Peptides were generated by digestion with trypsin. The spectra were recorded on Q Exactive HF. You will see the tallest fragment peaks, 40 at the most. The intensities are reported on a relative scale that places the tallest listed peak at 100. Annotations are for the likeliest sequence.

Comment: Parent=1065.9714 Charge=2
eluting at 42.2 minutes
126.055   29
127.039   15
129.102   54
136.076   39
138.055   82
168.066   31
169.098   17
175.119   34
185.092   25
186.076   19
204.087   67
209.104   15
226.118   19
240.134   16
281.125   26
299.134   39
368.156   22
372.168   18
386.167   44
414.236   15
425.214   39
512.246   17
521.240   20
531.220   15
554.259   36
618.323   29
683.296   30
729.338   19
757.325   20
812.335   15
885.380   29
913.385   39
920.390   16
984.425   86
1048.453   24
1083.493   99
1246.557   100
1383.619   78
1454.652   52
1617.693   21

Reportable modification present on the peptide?
No, there is none to report.

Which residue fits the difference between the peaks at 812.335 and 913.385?
Observed 101.050, residue mass 101.048, matched to threonine (T).

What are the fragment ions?
y1 175.119, y3 425.214, y4 554.259, y5 683.296, y6 812.335, y7 913.385, y8 984.425, y9 1083.493, y10 1246.557, y11 1383.619, y12 1454.652, y13 1617.693, b3 226.118, b9 885.380, b10 1048.453, internal AP 169.098, internal PS 185.092, internal AH 209.104, internal PSN-H2O 281.125, internal PSN 299.134, internal YAH 372.168, internal PSNS 386.167, Y immonium 136.076

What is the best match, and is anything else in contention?
GAPSNSYAHYVATEEEYSR - 0.99